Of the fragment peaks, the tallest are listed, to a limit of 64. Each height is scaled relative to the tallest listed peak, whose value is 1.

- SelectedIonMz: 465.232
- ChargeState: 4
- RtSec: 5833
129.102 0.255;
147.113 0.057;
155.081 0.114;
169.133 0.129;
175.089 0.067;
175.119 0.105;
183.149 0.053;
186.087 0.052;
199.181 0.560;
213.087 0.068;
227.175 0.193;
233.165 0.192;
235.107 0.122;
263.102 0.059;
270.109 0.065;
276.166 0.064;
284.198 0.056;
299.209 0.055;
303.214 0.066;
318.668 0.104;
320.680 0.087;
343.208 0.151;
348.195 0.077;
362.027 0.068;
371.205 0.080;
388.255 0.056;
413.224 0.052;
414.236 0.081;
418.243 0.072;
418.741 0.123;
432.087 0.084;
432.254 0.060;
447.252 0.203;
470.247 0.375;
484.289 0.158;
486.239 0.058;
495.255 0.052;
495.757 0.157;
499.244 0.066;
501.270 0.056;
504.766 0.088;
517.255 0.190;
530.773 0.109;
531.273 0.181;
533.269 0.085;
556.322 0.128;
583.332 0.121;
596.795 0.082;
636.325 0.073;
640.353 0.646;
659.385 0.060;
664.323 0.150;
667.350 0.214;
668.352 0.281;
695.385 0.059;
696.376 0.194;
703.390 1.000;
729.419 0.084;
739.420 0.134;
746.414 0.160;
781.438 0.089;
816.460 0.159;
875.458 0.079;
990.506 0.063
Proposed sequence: KVADSSDFDGPVGIGHTR (confidence 0.99)
PTMs: none | Explained intensity: 28% | Cleavages seen: 13 of 17 | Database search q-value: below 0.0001 | Protein match: Glutamine--fructose-6-phosphate aminotransferase [isomerizing] (glmS, P64227) | Measured neutral mass: 1856.899 Da
Marked peaks: [(175.119, "y1"), (276.166, "y2"), (413.224, "y3"), (470.247, "y4"), (583.332, "y5"), (640.353, "y6"), (320.680, "y6++"), (739.420, "y7"), (418.741, "y8++"), (447.252, "y9++"), (504.766, "y10++"), (299.209, "b3"), (414.236, "b4"), (501.270, "b5"), (990.506, "y10-H2O"), (495.757, "y10-H2O++"), (270.109, "int(DGP)")]

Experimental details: In terms of species, the sample is from Staphylococcus aureus. Experimental condition: material: cytoplasmic proteins; method: label-free nanoLC-MS/MS. The protein sample was treated with trypsin for digestion.